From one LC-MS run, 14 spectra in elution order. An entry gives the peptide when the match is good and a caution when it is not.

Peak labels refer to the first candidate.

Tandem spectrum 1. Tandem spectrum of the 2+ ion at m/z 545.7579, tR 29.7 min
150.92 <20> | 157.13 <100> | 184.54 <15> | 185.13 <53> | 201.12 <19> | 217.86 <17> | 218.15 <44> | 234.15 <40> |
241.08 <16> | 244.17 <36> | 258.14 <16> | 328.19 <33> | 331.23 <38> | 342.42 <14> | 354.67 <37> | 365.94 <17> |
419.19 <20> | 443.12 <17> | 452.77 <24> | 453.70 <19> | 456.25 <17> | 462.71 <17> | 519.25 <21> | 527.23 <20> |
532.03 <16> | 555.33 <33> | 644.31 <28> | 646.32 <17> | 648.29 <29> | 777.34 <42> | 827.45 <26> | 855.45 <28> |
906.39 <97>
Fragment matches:
- 244.17: y2 +PK
- 519.25: y4 +C(+71.04)T
- 777.34: y6 +EE
- 906.39: y7 +E
- 453.70: y7++
- 185.13: b2 +AL
- 328.19: y3-NH3
- 157.13: a2
Peptide: ALEEEC(+71.04)TPK, probability 75% / another sequence or form, probability 25%
Observed mass: 1089.501 Da

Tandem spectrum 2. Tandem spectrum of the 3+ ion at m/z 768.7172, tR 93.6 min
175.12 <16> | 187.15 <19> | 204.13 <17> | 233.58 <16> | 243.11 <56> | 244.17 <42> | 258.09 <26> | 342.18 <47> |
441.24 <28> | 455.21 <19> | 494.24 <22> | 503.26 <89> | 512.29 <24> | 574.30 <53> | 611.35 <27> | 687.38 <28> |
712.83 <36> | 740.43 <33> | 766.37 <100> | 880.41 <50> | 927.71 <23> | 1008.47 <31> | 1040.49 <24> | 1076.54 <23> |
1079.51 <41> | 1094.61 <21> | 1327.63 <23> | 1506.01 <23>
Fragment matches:
- 204.13: y2 +GK
- 766.37: y7
- 880.41: y8 +N
- 1008.47: y9 +Q
- 1079.51: y10 +A
- 243.11: b3 +GGQ
- 342.18: b4 +V
- 441.24: b5 +V
- 512.29: b6 +A
- 611.35: b7 +V
- 455.21: int(PEEV)
Peptide: GGQVVAVGTPEEVAQNPNSYTGK selected as M+2, probability 90%
Backbone bonds with an ion: 10 of 22 | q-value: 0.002 | Observed mass: 2303.130 Da (M+2 peak)

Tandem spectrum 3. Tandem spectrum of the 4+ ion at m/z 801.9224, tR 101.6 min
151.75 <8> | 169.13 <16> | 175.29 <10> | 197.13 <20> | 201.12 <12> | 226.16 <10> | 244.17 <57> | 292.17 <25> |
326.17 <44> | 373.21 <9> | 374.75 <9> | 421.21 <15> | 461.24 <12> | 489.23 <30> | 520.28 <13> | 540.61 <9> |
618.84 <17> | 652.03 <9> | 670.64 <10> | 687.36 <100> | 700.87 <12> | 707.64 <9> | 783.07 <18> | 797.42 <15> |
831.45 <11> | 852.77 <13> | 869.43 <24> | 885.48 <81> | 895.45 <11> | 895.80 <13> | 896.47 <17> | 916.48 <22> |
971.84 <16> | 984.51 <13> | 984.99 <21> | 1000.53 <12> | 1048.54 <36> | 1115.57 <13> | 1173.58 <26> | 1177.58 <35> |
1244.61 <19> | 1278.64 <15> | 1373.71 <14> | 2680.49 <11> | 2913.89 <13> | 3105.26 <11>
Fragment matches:
- 244.17: y2 +PK
- 373.21: y3 +E
- 1000.53: y9
- 1115.57: y10 +D
- 1244.61: y11 +E
- 984.51: y17++
- 1173.58: y21++
- 1278.64: y23++ +PL
- 852.77: y23+++
- 292.17: b2 +YK
- 421.21: b3 +E
- 520.28: b4 +V
- 618.84: b11++
- 831.45: b14++ +YYV
- 916.48: b16++ +GI
- 226.16: y2-H2O
- 797.42: parent-NH3++++
Peptide: YKEVKPLPGSHYYVGIKEDGTQDILEPK selected as M+1, probability 90%
Backbone bonds with an ion: 13 of 27 | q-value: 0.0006 | Observed mass: 3203.660 Da (M+1 peak)

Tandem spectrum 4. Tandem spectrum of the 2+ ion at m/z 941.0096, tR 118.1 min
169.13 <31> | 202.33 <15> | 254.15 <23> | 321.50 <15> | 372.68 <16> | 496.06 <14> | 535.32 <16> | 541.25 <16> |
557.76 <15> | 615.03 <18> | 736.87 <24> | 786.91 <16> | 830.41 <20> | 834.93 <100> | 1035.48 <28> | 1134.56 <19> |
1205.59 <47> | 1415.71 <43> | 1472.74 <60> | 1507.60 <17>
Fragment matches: nothing assigned
Peptide: unassigned
Observed mass: 1880.005 Da

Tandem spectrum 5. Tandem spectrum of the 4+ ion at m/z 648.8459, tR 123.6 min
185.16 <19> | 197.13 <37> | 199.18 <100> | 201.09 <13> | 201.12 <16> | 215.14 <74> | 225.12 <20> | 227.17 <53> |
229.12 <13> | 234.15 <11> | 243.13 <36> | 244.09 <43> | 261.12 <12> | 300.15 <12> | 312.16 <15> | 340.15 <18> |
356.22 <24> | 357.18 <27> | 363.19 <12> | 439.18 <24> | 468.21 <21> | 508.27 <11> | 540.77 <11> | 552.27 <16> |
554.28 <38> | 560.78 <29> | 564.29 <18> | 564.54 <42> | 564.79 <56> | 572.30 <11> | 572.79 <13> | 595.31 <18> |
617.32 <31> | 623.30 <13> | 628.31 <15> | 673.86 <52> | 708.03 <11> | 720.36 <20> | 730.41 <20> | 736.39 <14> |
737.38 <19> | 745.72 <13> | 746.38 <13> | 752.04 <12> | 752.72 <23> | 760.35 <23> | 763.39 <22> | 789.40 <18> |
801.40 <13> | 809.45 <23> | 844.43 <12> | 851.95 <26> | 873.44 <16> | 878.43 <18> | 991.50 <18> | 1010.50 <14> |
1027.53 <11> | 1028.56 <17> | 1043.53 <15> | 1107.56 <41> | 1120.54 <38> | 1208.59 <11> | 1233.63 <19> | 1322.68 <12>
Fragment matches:
- 363.19: y3 +TDK
- 760.35: y6 +AYY
- 873.44: y7 +I
- 1010.50: y8 +H
- 1107.56: y9 +P
- 554.28: y9++
- 1208.59: y10 +T
- 708.03: y18+++
- 745.72: y19+++ +L
- 227.17: b2 +IL
- 356.22: b3 +E
- 199.18: a2
Peptide: ILELAC(+57.02)KDNVIITPHIAYYTDK selected as M+2, probability 90%
Backbone bonds with an ion: 9 of 21 | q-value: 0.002 | Observed mass: 2591.354 Da (M+2 peak)

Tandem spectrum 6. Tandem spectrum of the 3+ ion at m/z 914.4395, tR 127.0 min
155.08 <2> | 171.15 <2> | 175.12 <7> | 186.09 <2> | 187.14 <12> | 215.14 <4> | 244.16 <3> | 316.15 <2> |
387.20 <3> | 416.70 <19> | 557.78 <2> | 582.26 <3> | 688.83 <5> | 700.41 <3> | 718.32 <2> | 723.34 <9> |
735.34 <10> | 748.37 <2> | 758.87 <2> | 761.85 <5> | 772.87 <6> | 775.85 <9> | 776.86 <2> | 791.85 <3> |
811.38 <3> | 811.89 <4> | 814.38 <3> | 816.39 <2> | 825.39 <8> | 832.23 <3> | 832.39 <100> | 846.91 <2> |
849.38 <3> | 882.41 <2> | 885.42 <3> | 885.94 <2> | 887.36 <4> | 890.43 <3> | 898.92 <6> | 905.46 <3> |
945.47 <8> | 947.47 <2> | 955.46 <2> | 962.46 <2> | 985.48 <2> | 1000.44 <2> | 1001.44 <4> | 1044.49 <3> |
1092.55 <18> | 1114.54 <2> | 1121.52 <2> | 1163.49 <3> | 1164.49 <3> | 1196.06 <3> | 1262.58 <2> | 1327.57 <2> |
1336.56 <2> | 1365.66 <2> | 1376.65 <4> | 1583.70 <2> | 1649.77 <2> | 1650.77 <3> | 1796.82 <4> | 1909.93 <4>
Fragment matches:
- 175.12: y1 +R
- 387.20: y3 +PD
- 735.34: y7
- 832.39: y8 +P
- 416.70: y8++
- 945.47: y9 +I
- 1092.55: y10 +F
- 1365.66: y12 +C(+71.04)V
- 814.38: y14++ +FD
- 215.14: b2 +TI
- 1114.54: b9
- 557.78: b9++
- 1376.65: b11 +FD
- 688.83: b11++
- 775.85: b12++ +C(+71.04)
- 1649.77: b13 +V
- 825.39: b13++
- 1796.82: b14 +F
- 898.92: b14++
- 1909.93: b15 +I
- 955.46: b15++
- 718.32: y7-NH3
- 816.39: b13-H2O++
- 187.14: a2
- 155.08: int(PG)
- 1650.77: b13 M+1
Peptide: TIKDVYHQEFDC(+71.04)VFIPGGYAPDR, probability 40% / another sequence or form, probability 60%
Observed mass: 2740.297 Da

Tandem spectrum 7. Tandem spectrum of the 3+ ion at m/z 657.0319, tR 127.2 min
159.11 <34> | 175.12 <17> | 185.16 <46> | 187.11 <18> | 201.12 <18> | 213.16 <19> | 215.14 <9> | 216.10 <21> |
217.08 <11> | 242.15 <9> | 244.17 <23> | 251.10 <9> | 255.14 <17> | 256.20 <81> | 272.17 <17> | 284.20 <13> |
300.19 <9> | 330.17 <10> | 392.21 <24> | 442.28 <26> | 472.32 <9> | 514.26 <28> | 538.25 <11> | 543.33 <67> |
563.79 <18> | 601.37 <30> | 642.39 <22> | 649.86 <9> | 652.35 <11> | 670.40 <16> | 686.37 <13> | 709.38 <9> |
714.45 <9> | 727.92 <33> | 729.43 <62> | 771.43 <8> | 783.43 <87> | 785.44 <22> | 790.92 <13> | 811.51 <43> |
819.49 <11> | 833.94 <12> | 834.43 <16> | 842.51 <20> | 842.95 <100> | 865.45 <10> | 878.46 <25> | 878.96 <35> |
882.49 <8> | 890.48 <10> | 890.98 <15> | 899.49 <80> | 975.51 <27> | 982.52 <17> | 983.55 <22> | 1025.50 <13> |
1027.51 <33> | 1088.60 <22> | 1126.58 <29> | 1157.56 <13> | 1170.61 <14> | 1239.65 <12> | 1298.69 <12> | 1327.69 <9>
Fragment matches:
- 175.12: y1 +R
- 472.32: y4 +ALI
- 601.37: y5 +E
- 714.45: y6 +I
- 811.51: y7 +P
- 1170.61: y10 +DED
- 1298.69: y11 +K
- 649.86: y11++
- 878.46: y15++
- 213.16: b2 +VL
- 300.19: b3 +S
- 1157.56: b10
- 1025.50: b9-NH3
- 185.16: a2
- 878.96: y15++ M+1
Peptide: VLSEIQKDEDPIEALIR selected as M+1, probability 90%
Backbone bonds with an ion: 9 of 16 | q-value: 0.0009 | Observed mass: 1968.074 Da (M+1 peak)

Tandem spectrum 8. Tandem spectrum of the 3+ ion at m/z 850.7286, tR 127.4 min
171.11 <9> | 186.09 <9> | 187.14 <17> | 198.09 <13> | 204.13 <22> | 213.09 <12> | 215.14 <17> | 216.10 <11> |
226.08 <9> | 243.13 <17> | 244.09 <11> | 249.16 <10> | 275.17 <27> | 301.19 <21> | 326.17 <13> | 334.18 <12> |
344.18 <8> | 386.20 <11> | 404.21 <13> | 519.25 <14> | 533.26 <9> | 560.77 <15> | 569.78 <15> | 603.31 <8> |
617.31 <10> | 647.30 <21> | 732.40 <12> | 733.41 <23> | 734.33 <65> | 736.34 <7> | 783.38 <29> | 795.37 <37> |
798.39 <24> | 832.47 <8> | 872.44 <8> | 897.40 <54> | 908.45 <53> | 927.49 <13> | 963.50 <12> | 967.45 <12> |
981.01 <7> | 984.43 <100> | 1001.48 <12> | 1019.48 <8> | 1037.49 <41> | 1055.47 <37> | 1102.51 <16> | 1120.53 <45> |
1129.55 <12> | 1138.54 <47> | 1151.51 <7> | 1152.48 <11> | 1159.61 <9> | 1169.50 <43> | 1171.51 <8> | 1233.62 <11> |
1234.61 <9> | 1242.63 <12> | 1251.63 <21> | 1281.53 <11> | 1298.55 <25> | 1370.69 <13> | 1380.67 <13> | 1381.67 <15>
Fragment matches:
- 204.13: y2 +GK
- 275.17: y3 +A
- 404.21: y4 +E
- 533.26: y5 +E
- 647.30: y6 +N
- 734.33: y7 +S
- 897.40: y8 +Y
- 984.43: y9 +S
- 1055.47: y10 +A
- 1169.50: y11 +N
- 1298.55: y12 +E
- 519.25: b4
- 795.37: b6 +EF
- 908.45: b7 +I
- 1037.49: b8 +E
- 1138.54: b9 +T
- 569.78: b9++
- 1251.63: b10 +L
- 1380.67: b11 +E
- 783.38: b13++ +NA
- 386.20: y4-H2O
- 1152.48: y11-NH3
- 1281.53: y12-NH3
- 1019.48: b8-H2O
- 1120.53: b9-H2O
- 560.77: b9-H2O++
- 1233.62: b10-H2O
- 1234.61: b10-NH3
- 617.31: b10-H2O++
- 186.09: int(NA)
- 187.14: int(TL-CO)
- 215.14: int(TL)
- 216.10: int(NE-CO)
- 226.08: int(NE-H2O)
- 243.13: int(IE)
- 244.09: int(NE)
- 326.17: int(IET-H2O)
- 344.18: int(IET)
- 1381.67: b11 M+1
Peptide: KFNEEFIETLENASYSNEEAGK selected as M+1, probability 99%
Backbone bonds with an ion: 16 of 21 | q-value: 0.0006 | Observed mass: 2549.164 Da (M+1 peak)

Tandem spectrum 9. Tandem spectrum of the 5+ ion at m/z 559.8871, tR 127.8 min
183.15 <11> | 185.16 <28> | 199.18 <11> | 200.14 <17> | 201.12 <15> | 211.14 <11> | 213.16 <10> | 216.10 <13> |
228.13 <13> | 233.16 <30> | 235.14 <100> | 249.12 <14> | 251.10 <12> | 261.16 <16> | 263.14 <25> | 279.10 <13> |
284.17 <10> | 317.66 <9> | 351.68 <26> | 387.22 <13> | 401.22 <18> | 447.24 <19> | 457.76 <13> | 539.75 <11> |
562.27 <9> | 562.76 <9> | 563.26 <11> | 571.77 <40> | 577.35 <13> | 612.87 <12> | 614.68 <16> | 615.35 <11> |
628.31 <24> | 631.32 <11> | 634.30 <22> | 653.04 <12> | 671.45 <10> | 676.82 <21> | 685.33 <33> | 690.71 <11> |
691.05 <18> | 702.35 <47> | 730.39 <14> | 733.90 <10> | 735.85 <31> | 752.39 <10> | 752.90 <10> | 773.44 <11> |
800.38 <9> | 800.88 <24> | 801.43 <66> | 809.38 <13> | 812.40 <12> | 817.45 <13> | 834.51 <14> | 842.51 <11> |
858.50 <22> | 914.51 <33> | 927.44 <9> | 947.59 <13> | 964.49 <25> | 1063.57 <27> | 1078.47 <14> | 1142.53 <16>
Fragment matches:
- 284.17: y2 +HK
- 447.24: y3 +Y
- 562.27: y4 +D
- 812.40: y6 +HL
- 927.44: y7 +D
- 1142.53: y9 +SQ
- 571.77: y9++
- 628.31: y10++ +L
- 685.33: y11++ +N
- 735.85: y12++ +T
- 809.38: y13++ +F
- 263.14: b2 +VY
- 964.49: b8
- 1063.57: b9 +V
- 562.76: y9-H2O++
- 563.26: y9-NH3++
- 676.82: y11-NH3++
- 800.38: y13-H2O++
- 800.88: y13-NH3++
- 817.45: b14-H2O++
- 235.14: a2
- 185.16: int(VL-CO)
- 200.14: int(NL-CO)
- 201.12: int(LS)
- 213.16: int(VL)
- 216.10: int(TN)
- 228.13: int(NL)
- 233.16: int(LF-CO)
- 249.12: int(FT)
- 251.10: int(DY-CO)
- 261.16: int(LF)
- 279.10: int(DY)
- 631.32: int(PTRFE)
Peptide: VYPTRFEAVLFTNLSQDHLDYHK selected as M+2, probability 99%
Backbone bonds with an ion: 13 of 22 | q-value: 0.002 | Observed mass: 2794.399 Da (M+2 peak)

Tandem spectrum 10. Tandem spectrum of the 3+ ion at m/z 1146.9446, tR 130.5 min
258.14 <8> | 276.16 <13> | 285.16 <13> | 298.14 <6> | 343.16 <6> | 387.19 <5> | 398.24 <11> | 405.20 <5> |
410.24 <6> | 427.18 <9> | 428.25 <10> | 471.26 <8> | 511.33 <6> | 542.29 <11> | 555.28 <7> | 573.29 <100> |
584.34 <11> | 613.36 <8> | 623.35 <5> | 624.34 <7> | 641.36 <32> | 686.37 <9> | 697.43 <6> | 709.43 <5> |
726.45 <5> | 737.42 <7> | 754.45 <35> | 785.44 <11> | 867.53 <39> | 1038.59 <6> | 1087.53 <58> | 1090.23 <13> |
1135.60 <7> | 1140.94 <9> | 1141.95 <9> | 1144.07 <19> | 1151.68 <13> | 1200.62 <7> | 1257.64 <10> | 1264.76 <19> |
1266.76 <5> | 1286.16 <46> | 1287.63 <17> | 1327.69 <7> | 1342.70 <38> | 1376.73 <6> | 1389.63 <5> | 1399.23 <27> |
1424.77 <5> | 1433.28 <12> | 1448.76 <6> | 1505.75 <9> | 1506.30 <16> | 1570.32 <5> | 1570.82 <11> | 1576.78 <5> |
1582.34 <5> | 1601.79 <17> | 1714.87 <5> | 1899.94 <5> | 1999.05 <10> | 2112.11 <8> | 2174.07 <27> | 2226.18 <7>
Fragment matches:
- 276.16: y2 +EK
- 405.20: y3 +E
- 573.29: y5 +PA
- 686.37: y6 +I
- 785.44: y7 +V
- 1576.78: y13
- 2174.07: y20
- 1087.53: y20++
- 1144.07: y21++ +I
- 1200.62: y22++ +I
- 1257.64: y23++ +N
- 1286.16: y24++ +G
- 1342.70: y25++ +I
- 1399.23: y26++ +I
- 1448.76: y27++ +V
- 1570.32: y29++ +EN
- 428.25: b4
- 542.29: b5 +N
- 641.36: b6 +V
- 754.45: b7 +I
- 867.53: b8 +I
- 1038.59: b10 +GN
- 1151.68: b11 +I
- 1264.76: b12 +I
- 1376.73: b26++
- 1433.28: b27++ +I
- 258.14: y2-H2O
- 387.19: y3-H2O
- 555.28: y5-H2O
- 410.24: b4-H2O
- 623.35: b6-H2O
- 624.34: b6-NH3
- 737.42: b7-NH3
- 1424.77: b27-NH3++
- 613.36: a6
- 726.45: a7
- 1140.94: parent-NH3+++
- 285.16: int(IGN)
- 298.14: int(PAE)
- 343.16: int(ENV)
- 398.24: int(IIGN)
- 427.18: int(PAEE)
- 471.26: int(KENV)
- 1570.82: y29++ M+1
Peptide: GLKENVIIGNIIPAGTGVDEYREVDVIPAEEK selected as M+1, probability 99%
Backbone bonds with an ion: 16 of 31 | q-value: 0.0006 | Observed mass: 3437.812 Da (M+1 peak)

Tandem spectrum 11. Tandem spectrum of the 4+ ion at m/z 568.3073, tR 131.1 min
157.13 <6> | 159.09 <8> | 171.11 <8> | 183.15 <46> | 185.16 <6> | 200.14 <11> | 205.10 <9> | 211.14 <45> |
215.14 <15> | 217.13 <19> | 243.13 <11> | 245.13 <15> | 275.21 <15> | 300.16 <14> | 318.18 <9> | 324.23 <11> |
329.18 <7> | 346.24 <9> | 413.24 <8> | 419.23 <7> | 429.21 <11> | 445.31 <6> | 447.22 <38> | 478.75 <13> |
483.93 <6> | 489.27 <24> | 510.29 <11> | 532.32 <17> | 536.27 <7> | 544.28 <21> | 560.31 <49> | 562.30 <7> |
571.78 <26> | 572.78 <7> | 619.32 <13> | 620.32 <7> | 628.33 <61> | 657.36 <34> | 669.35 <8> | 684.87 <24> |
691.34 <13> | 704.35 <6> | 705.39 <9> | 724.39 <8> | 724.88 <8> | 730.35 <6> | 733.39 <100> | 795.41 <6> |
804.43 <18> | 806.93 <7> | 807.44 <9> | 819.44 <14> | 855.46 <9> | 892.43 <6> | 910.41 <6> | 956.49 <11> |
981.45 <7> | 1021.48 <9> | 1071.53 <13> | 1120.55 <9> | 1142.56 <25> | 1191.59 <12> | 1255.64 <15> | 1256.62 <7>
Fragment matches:
- 275.21: y2 +KK
- 346.24: y3 +A
- 445.31: y4 +V
- 705.39: y6 +ME
- 819.44: y7 +N
- 956.49: y8 +H
- 478.75: y8++
- 1071.53: y9 +D
- 536.27: y9++
- 1142.56: y10 +A
- 571.78: y10++
- 1255.64: y11 +I
- 628.33: y11++
- 684.87: y12++ +I
- 733.39: y13++ +P
- 489.27: y13+++
- 806.93: y14++ +F
- 855.46: y15++ +P
- 205.10: b2 +FG
- 318.18: b3 +I
- 447.22: b4 +E
- 560.31: b5 +I
- 657.36: b6 +P
- 804.43: b7 +F
- 619.32: y11-H2O++
- 724.39: y13-H2O++
- 724.88: y13-NH3++
- 429.21: b4-H2O
- 419.23: a4
- 532.32: a5
- 171.11: int(GI)
- 183.15: int(IP-CO)
- 200.14: int(AK)
- 211.14: int(IP)
- 215.14: int(IE-CO)
- 217.13: int(PF-CO)
- 243.13: int(IE)
- 245.13: int(PF)
- 300.16: int(GIE)
- 324.23: int(PII)
- 413.24: int(GIEI)
- 510.29: int(PIIAD)
Peptide: FGIEIPFPIIADHNMEVAKK selected as M+1, probability 99%
Backbone bonds with an ion: 16 of 19 | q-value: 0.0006 | Observed mass: 2269.200 Da (M+1 peak)

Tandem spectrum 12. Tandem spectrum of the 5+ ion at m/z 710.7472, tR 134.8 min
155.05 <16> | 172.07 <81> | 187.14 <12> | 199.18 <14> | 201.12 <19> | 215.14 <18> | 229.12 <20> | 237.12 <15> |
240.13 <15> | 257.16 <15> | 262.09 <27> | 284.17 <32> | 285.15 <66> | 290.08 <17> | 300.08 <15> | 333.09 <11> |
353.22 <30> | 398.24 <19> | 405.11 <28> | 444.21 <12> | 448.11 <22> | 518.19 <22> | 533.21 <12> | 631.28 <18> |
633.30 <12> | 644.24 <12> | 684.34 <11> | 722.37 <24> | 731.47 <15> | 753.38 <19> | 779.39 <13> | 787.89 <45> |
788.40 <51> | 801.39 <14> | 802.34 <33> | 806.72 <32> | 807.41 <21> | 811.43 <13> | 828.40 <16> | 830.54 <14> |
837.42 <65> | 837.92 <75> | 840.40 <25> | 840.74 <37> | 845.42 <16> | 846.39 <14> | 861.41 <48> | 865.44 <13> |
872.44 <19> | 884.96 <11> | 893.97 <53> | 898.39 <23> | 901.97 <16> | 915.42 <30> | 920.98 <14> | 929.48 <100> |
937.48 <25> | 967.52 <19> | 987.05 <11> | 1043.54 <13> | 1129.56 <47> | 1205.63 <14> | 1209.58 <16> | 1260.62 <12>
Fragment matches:
- 284.17: y2 +HK
- 811.43: y7
- 967.52: y9 +GV
- 1205.63: y11 +TH
- 722.37: y13++ +TH
- 845.42: y15++ +VM(+15.99)
- 901.97: y16++ +I
- 937.48: y17++ +A
- 172.07: b2 +GN
- 285.15: b3 +L
- 398.24: b4 +I
- 861.41: b23+++
- 155.05: b2-NH3
- 257.16: a3
- 333.09: int(C(+57.02)GD)
- 448.11: int(C(+57.02)GDD)
Peptide: GNLIDC(+57.02)DILTC(+57.02)GDDIAIVM(+15.99)THTHGVDAELVHK selected as M+1, probability 90%
Backbone bonds with an ion: 11 of 31 | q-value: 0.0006 | Observed mass: 3548.700 Da (M+1 peak)

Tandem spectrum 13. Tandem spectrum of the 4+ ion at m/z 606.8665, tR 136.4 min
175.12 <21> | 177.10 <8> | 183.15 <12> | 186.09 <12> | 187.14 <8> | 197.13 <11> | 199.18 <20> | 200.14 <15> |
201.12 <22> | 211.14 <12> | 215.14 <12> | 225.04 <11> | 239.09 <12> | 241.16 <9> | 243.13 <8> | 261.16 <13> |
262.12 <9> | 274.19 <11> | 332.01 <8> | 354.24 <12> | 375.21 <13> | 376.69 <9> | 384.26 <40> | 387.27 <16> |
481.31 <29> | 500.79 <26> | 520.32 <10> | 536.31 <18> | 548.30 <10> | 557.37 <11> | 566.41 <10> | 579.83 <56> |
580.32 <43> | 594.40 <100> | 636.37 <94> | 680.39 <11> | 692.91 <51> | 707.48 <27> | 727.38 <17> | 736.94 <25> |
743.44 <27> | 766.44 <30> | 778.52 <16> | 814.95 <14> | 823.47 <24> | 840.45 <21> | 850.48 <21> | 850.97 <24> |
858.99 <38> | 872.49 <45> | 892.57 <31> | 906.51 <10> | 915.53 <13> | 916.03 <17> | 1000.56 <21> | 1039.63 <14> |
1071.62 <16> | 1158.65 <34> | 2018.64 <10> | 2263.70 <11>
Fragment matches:
- 175.12: y1 +R
- 274.19: y2 +V
- 387.27: y3 +I
- 743.44: y6 +ENL
- 872.49: y7 +E
- 1000.56: y8 +K
- 500.79: y8++
- 1071.62: y9 +A
- 536.31: y9++
- 1158.65: y10 +S
- 579.83: y10++
- 636.37: y11++ +L
- 692.91: y12++ +L
- 766.44: y13++ +F
- 823.47: y14++ +N
- 858.99: y15++ +A
- 915.53: y16++ +L
- 200.14: b2 +KA
- 384.26: b4 +AL
- 481.31: b5 +P
- 241.16: b5++
- 594.40: b6 +I
- 707.48: b7 +L
- 354.24: b7++
- 778.52: b8 +A
- 892.57: b9 +N
- 1039.63: b10 +F
- 520.32: b10++
- 814.95: y14-NH3++
- 850.48: y15-NH3++
- 906.51: y16-H2O++
- 183.15: int(LP-CO)
- 186.09: int(AN)
- 201.12: int(LS)
- 211.14: int(LP)
- 261.16: int(FL)
- 262.12: int(NF)
- 375.21: int(NFL)
- 850.97: y15-NH3++ M+1
- 916.03: y16++ M+1
Peptide: KAALPILANFLLSAKEENLIVR selected as M+1, probability 99%
Backbone bonds with an ion: 17 of 21 | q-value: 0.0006 | Observed mass: 2423.437 Da (M+1 peak)

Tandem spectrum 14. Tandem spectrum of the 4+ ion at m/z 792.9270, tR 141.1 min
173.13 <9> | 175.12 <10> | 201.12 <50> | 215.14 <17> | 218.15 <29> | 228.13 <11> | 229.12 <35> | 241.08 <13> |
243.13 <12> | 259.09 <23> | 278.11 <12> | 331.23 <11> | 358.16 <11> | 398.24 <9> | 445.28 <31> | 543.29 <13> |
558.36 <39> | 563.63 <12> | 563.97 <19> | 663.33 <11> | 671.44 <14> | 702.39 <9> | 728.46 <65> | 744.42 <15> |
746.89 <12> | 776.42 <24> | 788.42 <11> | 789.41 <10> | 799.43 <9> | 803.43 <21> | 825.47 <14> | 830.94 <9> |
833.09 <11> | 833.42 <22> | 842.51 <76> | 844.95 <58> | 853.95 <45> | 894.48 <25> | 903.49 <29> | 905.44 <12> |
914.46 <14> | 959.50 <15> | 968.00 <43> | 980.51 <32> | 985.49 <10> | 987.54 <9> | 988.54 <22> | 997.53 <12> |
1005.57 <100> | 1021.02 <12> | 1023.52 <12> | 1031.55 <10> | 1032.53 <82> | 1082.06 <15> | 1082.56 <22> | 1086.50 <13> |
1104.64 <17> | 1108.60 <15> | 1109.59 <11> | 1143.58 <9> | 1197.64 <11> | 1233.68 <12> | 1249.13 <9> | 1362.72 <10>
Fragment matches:
- 218.15: y2 +AK
- 331.23: y3 +I
- 445.28: y4 +N
- 558.36: y5 +L
- 671.44: y6 +L
- 728.46: y7 +G
- 842.51: y8 +N
- 1005.57: y9 +Y
- 1104.64: y10 +V
- 1233.68: y11 +E
- 1362.72: y12 +E
- 663.33: b5
- 776.42: b6 +L
- 980.51: b8 +GF
- 1108.60: b9 +K
- 746.89: b13++
- 803.43: b14++ +L
- 853.95: b15++ +T
- 903.49: b16++ +V
- 968.00: b17++ +E
- 1032.53: b18++ +E
- 1082.06: b19++ +V
- 1249.13: b22++ +YNG
- 833.09: b22+++
- 201.12: y2-NH3
- 825.47: y8-NH3
- 988.54: y9-NH3
- 844.95: b15-H2O++
- 894.48: b16-H2O++
- 959.50: b17-NH3++
- 1023.52: b18-H2O++
- 788.42: parent-NH3++++
- 215.14: int(TL)
- 228.13: int(LN)
- 229.12: int(VE)
- 241.08: int(EE-H2O)
- 243.13: int(EL)
- 259.09: int(EE)
- 278.11: int(YN)
- 358.16: int(VEE)
- 398.24: int(NGLL)
- 833.42: b22+++ M+1
- 1082.56: b19++ M+1
Peptide: KLYEELGFKPEGTLTVEEVYNGLLNIAK selected as M+1, probability 99%
Backbone bonds with an ion: 18 of 27 | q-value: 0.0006 | Observed mass: 3167.679 Da (M+1 peak)

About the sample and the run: Taxonomy: Aquifex aeolicus. Cells lysed, total soluble and membrane proteins solubilised in 5% SDS, trypsin digested on S-Trap micro columns; nano-LC C18 (EASY-spray) on Q Exactive Plus, top-10 data-dependent acquisition, Proteome Discoverer/Sequest search. Sample details: strain: VF5; material: cells; medium: SME mineral medium with H2/CO2 and thiosulfate; time: late exponential phase; extract: soluble fraction. Digestion was done with trypsin. Fragmented by HCD.